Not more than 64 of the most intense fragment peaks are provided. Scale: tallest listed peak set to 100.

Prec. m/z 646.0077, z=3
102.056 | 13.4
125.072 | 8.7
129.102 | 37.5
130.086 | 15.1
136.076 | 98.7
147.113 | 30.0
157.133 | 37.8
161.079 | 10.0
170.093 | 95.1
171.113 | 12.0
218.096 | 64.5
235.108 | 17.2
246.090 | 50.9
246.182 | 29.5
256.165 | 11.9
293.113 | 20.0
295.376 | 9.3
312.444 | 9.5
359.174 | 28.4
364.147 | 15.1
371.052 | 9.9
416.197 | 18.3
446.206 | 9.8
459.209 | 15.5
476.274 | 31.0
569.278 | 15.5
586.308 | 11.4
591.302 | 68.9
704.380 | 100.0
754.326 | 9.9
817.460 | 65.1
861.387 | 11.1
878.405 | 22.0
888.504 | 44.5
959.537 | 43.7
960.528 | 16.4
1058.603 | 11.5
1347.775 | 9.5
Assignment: NMLGVAYEVAAILDTEVK (prob. 0.99)
Theoretical neutral mass: 1935.0023 Da; Error: -0.5 ppm; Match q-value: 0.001; Protein match: Phenylalanine--tRNA ligase beta subunit (pheT, P17922); Position in protein: 178-195; Organism: Bacillus subtilis
Peak labels: 102.056: imm(E), 129.102: y1-H2O, 130.086: y1-NH3, 136.076: imm(Y), 147.113: y1, 171.113: internal LG, 218.096: a2, 235.108: internal AY, 246.090: b2, 246.182: y2, 256.165: internal AAI, 293.113: internal YE, 359.174: b3, 416.197: b4, 459.209: internal LDTE, 476.274: y4, 569.278: b6-NH3, 586.308: b6, 591.302: y5, 704.380: y6, 817.460: y7, 861.387: b8-NH3, 878.405: b8, 888.504: y8, 959.537: y9, 1058.603: y10

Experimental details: In terms of species, the sample is from Bacillus subtilis subsp. subtilis str. 168. Sample details: strain: 168. Cleaved with trypsin. MS instrument: Q Exactive.